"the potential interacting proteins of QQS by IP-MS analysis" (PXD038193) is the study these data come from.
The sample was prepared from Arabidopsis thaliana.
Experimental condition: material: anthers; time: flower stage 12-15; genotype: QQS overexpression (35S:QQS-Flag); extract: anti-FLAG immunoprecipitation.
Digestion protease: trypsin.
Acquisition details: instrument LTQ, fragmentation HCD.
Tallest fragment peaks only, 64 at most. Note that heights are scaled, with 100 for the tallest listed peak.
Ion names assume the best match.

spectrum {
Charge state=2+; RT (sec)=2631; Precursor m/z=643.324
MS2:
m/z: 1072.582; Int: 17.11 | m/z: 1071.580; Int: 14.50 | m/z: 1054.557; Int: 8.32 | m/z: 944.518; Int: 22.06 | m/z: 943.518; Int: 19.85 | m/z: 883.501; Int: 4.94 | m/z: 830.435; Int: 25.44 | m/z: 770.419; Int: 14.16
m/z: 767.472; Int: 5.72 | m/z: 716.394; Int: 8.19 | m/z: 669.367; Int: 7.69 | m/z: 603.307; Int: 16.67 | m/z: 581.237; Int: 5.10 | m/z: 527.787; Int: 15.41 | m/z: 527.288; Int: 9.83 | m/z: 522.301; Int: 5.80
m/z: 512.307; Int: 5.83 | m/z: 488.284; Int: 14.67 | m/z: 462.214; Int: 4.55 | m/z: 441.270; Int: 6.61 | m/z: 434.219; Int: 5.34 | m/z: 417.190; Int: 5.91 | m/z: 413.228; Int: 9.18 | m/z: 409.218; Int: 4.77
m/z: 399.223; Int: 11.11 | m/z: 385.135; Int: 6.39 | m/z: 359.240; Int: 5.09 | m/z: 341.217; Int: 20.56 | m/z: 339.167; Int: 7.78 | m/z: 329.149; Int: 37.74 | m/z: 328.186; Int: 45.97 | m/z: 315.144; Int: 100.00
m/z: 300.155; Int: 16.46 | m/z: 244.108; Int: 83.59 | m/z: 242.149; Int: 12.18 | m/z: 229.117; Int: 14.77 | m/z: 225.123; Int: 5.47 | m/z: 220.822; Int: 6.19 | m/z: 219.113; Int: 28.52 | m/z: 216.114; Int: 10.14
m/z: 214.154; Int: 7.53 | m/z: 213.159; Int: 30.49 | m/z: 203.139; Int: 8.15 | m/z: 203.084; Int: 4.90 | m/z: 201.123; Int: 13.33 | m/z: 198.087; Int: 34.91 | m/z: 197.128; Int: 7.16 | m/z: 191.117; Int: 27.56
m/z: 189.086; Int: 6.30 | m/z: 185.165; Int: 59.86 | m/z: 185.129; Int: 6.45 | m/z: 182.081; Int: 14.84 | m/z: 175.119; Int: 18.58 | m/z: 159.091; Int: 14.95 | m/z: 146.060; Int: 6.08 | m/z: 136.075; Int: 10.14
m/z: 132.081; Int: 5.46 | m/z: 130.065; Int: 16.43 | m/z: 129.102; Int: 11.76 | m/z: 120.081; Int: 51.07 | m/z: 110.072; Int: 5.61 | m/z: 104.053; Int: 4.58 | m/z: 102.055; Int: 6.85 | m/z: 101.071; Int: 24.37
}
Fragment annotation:
| m/z | ion |
|---|---|
| 102.06 | a1+ |
| 120.08 | immonium F |
| 136.08 | immonium Y |
| 175.12 | y1+ |
| 189.09 | a2+ |
| 385.14 | b4-H2O+ |
| 409.22 | y3+ |
| 522.30 | y4+ |
| 669.37 | y5+ |
| 770.42 | y6+ |
| 883.50 | y7+ |
Proposed peptide: ESADLTFLAYR
Reliability: probable, 90%
Runners-up: none
Monoisotopic mass: 1284.6350 Da
Explained intensity: 13%
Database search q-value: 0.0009
Another precursor seems to contribute: VIQLNIDEAIR, charge 2, m/z 642.37; its peaks: b2+ 213.16, b3+ 341.22, y3+ 359.24, y4+ 488.28, y5+ 603.31, y6+ 716.39, y7+ 830.44, y8+ 943.52, y9+ 1071.58